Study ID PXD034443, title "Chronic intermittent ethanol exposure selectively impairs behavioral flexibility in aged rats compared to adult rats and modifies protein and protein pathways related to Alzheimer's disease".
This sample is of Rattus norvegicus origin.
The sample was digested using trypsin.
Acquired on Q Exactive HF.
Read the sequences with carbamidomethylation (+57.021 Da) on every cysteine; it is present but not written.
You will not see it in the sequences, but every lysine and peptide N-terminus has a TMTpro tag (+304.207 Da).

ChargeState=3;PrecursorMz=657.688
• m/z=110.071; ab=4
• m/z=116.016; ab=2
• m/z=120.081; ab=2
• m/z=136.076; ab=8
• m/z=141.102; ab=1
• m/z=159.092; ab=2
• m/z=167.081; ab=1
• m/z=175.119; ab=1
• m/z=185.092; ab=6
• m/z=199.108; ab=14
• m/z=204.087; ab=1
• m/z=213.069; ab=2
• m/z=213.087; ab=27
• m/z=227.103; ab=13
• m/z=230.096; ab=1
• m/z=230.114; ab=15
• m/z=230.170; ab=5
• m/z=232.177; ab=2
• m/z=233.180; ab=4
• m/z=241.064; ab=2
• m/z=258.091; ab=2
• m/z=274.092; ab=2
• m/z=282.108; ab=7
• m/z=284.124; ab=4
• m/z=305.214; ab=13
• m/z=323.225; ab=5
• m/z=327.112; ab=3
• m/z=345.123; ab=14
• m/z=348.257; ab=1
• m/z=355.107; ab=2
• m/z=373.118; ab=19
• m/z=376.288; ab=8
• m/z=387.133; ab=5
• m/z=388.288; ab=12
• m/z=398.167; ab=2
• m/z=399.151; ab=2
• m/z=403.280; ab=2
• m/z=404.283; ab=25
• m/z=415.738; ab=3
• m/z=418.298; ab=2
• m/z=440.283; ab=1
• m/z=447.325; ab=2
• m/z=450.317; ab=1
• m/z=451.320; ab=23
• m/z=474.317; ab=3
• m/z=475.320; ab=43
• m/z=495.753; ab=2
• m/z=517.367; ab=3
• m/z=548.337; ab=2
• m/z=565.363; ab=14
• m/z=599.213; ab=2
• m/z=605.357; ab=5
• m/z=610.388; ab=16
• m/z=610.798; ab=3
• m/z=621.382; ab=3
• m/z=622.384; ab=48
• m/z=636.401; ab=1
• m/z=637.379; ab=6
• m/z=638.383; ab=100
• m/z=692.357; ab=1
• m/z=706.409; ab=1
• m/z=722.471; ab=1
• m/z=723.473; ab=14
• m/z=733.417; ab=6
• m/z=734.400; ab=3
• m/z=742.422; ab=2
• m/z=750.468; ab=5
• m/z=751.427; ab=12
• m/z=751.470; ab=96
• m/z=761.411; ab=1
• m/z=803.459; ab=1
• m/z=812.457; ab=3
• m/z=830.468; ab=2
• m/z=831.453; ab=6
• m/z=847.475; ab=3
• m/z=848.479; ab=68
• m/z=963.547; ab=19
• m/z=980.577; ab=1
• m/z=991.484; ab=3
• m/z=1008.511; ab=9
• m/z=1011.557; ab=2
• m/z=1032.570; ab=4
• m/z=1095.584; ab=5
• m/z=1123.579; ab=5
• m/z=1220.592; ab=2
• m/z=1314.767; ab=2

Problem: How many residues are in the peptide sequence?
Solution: It has 12 residues.

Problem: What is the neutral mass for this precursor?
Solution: 1970.042 Da, calculated as (m/z − 1.00728) × 3.

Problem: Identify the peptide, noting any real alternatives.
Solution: VAYLPDCPEGNK, 99%

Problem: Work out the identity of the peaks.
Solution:
- Imm-Y, 136.076
- PD-CO internal, 185.092
- PE-CO internal, 199.108
- PD internal, 213.087
- PE internal, 227.103
- CP-CO internal, 230.096
- CP internal, 258.091
- PEG internal, 284.124
- intact tag, 305.214
- PDC internal, 373.118
- a1, 376.288
- CPE internal, 387.133
- PEGN internal, 398.167
- b1, 404.283
- y5-H2O^2, 415.738
- a2, 447.325
- y1, 451.320
- b2, 475.320
- y6-H2O^2, 495.753
- y2-NH3, 548.337
- y2, 565.363
- PDCPE internal, 599.213
- y3-NH3, 605.357
- a3, 610.388
- y8^2, 610.798
- y3, 622.384
- b3, 638.383
- a4, 723.473
- y4-H2O, 733.417
- y4-NH3, 734.400
- y4, 751.427
- b4, 751.470
- y5-H2O, 830.468
- y5-NH3, 831.453
- y5, 848.479
- b6, 963.547
- y6-NH3, 991.484
- y6, 1008.511
- a7, 1095.584
- b7, 1123.579
- y8, 1220.592

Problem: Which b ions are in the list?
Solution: b1, b2, b3, b4, b6 and b7.

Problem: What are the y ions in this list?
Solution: y1, y2, y3, y4, y5, y6 and y8.

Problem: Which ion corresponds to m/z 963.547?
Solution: The ion observed at m/z 963.547 is b6. It represents the first 6 residues (VAYLPD), charge 1+.

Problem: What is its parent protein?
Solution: E3 ubiquitin-protein ligase (Dtx3, A0A0G2JYQ5), residues 266 to 277.